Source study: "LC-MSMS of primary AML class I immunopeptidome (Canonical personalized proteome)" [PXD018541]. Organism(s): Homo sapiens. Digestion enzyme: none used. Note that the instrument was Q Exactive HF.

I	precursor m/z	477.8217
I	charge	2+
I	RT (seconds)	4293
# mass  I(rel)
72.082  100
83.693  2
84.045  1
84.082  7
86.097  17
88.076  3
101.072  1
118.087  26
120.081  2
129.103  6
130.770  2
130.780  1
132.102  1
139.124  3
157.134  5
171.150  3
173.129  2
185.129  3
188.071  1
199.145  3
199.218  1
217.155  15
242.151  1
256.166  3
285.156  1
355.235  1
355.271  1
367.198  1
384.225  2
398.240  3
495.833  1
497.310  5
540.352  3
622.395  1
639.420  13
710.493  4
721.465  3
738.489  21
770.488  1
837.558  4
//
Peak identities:
| m/z | ion |
|---|---|
| 118.087 | y1+ +V |
| 217.155 | y2+ +V |
| 355.271 | b3+ +KIL |
| 540.352 | b5+ +QG |
| 639.420 | b6+ +V |
| 738.489 | b7+ +V |
| 837.558 | b8+ +V |
| 199.145 | y2-H2O+ |
| 622.395 | b6-NH3+ |
| 721.465 | b7-NH3+ |
| 710.493 | a7+ |
| 242.151 | int. LQ |
| 256.166 | int. GVV |
| 285.156 | int. QGV |
| 355.235 | int. ILQ |
| 384.225 | int. QGVV |
| 398.240 | int. LQGV |
| 72.082 | V immonium |
| 84.045 | Q-NH3 immonium |
| 84.082 | K-NH3 immonium |
| 86.097 | L/I immonium |
| 101.072 | Q immonium |
Potential peptides:
1. KILQGVVVV (0.99)
Chemical formula: C45H83N11O11
Calculated mass: 953.6274 Da
Error: +1.6 ppm
Protein match: DNA repair protein XRCC1 (XRCC1, P18887)
Neutral mass: 953.629 Da